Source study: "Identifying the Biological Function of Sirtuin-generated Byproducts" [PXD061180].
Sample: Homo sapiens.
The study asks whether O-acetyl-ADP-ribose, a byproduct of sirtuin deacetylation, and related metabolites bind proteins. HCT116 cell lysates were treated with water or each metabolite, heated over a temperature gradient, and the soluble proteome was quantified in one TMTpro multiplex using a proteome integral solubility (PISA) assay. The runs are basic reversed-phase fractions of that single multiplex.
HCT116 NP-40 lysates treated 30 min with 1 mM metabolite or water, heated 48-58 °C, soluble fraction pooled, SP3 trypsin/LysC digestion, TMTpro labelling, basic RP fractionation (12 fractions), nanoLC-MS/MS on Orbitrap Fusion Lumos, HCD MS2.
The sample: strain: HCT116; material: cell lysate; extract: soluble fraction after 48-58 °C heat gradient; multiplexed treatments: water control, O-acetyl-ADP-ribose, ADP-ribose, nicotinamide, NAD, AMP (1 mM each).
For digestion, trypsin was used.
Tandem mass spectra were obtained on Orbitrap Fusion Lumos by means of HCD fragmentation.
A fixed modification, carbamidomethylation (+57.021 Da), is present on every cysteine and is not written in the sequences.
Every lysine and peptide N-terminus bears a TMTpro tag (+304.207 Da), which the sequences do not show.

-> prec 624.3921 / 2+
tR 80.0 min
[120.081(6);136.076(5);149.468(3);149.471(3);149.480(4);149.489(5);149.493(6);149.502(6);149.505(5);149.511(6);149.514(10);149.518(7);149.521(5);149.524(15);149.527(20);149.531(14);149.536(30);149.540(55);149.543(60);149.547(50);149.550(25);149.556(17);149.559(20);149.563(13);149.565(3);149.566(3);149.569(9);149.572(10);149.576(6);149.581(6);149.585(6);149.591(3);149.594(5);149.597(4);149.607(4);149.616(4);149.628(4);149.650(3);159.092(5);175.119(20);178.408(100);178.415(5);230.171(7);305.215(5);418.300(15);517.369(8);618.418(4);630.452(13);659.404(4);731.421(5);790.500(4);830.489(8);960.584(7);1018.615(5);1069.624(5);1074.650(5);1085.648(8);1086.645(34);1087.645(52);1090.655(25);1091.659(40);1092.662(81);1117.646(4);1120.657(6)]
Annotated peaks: 175.12 [y1], 418.30 [b1], 630.45 [b3], 830.49 [y7], 517.37 [b2], 960.58 [b6], 159.09 [immonium W], 731.42 [y6], 305.22 [intact tag]
First choice: LVLWSGLR [highly likely, 90%]
Molecular formula: C53[13C]7H99N13[15N]2O13
Precursor mass error: -2.1 ppm
Share of listed intensity explained: 9%
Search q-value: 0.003
Protein match: Protein smoothened (SMO, Q99835)
Species: Homo sapiens